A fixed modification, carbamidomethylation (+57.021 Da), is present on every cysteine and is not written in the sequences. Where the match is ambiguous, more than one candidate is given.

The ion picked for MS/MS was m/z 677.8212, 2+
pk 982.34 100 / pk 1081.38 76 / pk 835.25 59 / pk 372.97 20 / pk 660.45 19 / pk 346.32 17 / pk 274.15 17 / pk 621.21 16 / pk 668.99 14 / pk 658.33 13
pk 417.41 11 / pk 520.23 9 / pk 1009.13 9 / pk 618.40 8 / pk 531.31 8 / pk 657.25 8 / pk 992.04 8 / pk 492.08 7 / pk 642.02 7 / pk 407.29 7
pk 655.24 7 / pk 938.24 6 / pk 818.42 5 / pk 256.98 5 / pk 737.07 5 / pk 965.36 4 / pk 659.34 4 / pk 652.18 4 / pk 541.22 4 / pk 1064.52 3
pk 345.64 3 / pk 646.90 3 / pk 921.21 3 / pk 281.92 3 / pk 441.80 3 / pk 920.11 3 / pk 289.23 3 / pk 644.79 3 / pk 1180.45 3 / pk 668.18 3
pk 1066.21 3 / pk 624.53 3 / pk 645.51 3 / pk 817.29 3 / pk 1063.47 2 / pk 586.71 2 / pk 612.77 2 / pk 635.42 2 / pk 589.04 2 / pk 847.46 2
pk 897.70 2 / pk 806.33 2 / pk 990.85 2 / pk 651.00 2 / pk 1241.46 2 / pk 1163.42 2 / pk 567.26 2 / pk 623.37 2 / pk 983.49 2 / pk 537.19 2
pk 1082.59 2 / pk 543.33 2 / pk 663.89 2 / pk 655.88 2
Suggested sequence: ICVFCGSNAGNR [0.99]
Modifications: only the fixed ones
Formula: C54H87N19O18S2
Share of listed intensity explained: 77%
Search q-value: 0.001
Precursor neutral mass: 1353.628 Da
Order not shown by the fragments: C5-G6
Assigned peaks:
- b2, 274.15
- y2, 289.23
- y3, 346.32
- b3, 372.97
- y4, 417.41
- b4, 520.23
- y5, 531.31
- y10^2, 541.22
- y6, 618.40
- y11^2, 621.21
- a5, 652.18
- y7-H2O, 657.25
- y7-NH3, 658.33
- y7-NH3 M+1, 659.34
- p-H2O^2, 668.99
- b6, 737.07
- y8-H2O, 817.29
- y8, 835.25
- b8-NH3, 921.21
- b8, 938.24
- y9-NH3, 965.36
- y9, 982.34
- y9 M+1, 983.49
- b9, 1009.13
- y10-H2O, 1063.47
- y10-NH3, 1064.52
- b10, 1066.21
- y10, 1081.38
- b11, 1180.45

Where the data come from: Species: Oryza sativa. Shotgun proteogenomics of undifferentiated cultured rice cells to build a proteome database that maps peptides to the rice genome and finds novel gene features. Tryptic digests were analysed unfractionated or after strong cation exchange or isoelectric focusing fractionation. Recorded for this sample: material: undifferentiated cultured cells; extract: tryptic digest; fraction: SCX fraction 5. The protease here was trypsin. The mass spectrometer was LTQ Orbitrap. Fragment m/z values are accurate only to about 0.5.